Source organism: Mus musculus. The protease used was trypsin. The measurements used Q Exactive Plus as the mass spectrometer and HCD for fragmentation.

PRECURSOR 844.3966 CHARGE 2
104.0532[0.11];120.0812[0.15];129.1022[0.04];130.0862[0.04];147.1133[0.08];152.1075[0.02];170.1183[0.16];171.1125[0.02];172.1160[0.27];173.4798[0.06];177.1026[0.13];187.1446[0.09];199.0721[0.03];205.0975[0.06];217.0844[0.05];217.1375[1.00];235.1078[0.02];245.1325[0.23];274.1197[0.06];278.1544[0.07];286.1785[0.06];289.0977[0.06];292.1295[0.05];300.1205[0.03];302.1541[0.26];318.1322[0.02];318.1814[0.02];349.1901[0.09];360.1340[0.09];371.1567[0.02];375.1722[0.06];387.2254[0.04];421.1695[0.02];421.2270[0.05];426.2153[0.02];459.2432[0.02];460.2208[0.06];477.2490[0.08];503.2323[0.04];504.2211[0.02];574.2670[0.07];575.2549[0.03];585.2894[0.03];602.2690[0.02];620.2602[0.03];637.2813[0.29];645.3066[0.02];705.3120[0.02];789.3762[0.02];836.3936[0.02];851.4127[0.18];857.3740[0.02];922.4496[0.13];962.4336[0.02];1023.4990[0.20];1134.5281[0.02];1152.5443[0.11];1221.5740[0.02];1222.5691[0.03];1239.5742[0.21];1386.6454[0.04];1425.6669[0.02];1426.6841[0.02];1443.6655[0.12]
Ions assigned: a(2) at 217.1375; y(5) at 637.2813; b(3) at 302.1541; b(2) at 245.1325; y(10) at 1239.5742; y(8) at 1023.4990; y(6) at 851.4127; F immonium at 120.0812; internal GF-CO at 177.1026; y(7) at 922.4496; y(12) at 1443.6655; M immonium at 104.0532; y(9) at 1152.5443; y(3) at 349.1901; internal C(+57.02)QA at 360.1340; y(1) at 147.1133; y(4) at 477.2490; y(2) at 278.1544; internal AK(+86.04)C(+57.02)Q at 574.2670; internal C(+57.02)Q at 289.0977; internal K(+86.04)C(+57.02) at 375.1722; internal GF at 205.0975; internal GFS-H2O at 274.1197; internal AK(+86.04) at 286.1785; y(4)-NH3 at 460.2208; internal SE at 217.0844; internal GFS at 292.1295; y(1)-H2O at 129.1022; y(1)-NH3 at 130.0862; internal K(+86.04)C(+57.02)Q at 503.2323; internal TAK(+86.04) at 387.2254; y(11) at 1386.6454; y(10)-H2O M+1 at 1222.5691; internal SE-H2O at 199.0721; y(5)-NH3 at 620.2602; internal SET-H2O at 300.1205; y(10)-H2O at 1221.5740; y(9)-H2O at 1134.5281; y(4)-H2O at 459.2432; internal SET at 318.1322; internal IGF at 318.1814; internal IG at 171.1125; y(12)-H2O at 1425.6669; internal FS at 235.1078; internal GFSE at 421.1695
Candidate peptides: {"MIGFSETAK(+86.04)C(+57.02)QAMK": "90%"}
Mods: hydroxyisobutyrylation on K9 and carbamidomethylation on C10
Monoisotopic mass: 1686.7779 Da
Matched intensity: 83%
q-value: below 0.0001
Measured neutral mass: 1686.779 Da
Order taken from the database: M1-I2